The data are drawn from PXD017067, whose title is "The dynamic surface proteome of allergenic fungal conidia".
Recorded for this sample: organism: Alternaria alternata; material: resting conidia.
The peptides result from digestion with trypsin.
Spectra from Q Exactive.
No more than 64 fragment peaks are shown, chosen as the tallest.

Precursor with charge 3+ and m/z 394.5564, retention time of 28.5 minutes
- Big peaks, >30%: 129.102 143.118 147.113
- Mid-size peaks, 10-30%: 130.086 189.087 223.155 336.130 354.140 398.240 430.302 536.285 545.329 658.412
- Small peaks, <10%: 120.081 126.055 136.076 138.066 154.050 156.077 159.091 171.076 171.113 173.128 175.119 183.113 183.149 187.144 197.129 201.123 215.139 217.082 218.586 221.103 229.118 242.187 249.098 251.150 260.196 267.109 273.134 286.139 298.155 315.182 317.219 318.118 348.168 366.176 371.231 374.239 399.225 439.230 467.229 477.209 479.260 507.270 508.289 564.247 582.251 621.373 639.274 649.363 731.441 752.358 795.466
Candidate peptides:
* GISEHIDLGIK (secure, 99%)
PTMs: none | Elemental formula: C52H88N14O17 | Precursor error: +1.8 ppm | Bonds covered: 8 of 10 | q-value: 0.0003 | Measured neutral mass: 1180.647 Da | Order not shown by the fragments: G1-I2, S3-E4
Annotation:
y1-H2O	129.102
y1-NH3	130.086
a2	143.118
y1	147.113
b2	171.113
int(IS-CO)	173.128
int(IS-H2O)	183.113
int(SE-CO)	189.087
int(IS)	201.123
int(SE)	217.082
int(HI-CO)	223.155
int(ID)	229.118
y2-H2O	242.187
int(EH-H2O)	249.098
int(HI)	251.150
y2	260.196
int(EH)	267.109
int(DLG)	286.139
y3	317.219
int(SEH-H2O)	336.130
int(SEH)	354.140
int(HID)	366.176
y7^2	398.240
int(IDLG)	399.225
y4	430.302
int(HIDL)	479.260
y5	545.329
y6	658.412
b7	752.358
y7	795.466